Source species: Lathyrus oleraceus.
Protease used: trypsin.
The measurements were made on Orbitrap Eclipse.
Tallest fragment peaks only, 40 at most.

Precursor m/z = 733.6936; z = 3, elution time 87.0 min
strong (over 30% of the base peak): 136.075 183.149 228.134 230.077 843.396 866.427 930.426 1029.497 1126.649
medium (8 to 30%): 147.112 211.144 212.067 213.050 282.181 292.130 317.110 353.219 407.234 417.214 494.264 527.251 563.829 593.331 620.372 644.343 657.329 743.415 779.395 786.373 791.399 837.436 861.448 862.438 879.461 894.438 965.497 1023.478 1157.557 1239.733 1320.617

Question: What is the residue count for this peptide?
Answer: The peptide has 20 residues.

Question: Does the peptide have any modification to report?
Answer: Yes: oxidation on M18.

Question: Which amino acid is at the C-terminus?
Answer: K, lysine.

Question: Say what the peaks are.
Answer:
y1: 147.112
y3: 407.234
y4: 494.264
y5: 657.329
y6: 786.373
y7: 843.396
y8: 930.426
y9: 1029.497
y10: 1157.557
y11: 1320.617
b2: 230.077
b3: 317.110
b5: 527.251
b9: 879.461
y5-64: 593.331
y8-64: 866.427
y9-64: 965.497
y14-18^2+: 779.395
b2-18: 212.067
b2-17: 213.050
b8-17: 791.399
b9-18: 861.448
b9-17: 862.438
PL-28 internal: 183.149
PL internal: 211.144
QV internal: 228.134
PIA internal: 282.181
YQ internal: 292.130
PIAA internal: 353.219
PIAAYQ internal: 644.343
immonium Y: 136.075

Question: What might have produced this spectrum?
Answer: DNSPLPIAAYQVSGEYSM[+15.9949]IK
Reliability: 0.99

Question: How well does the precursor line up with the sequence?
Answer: Using the theoretical m/z of 733.6928, one obtains an error of +1.1 ppm.

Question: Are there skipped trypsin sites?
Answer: Count: 0.

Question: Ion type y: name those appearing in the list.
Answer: y1, y3, y4, y5, y6, y7, y8, y9, y10 and y11.

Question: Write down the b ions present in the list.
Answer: b2, b3, b5 and b9.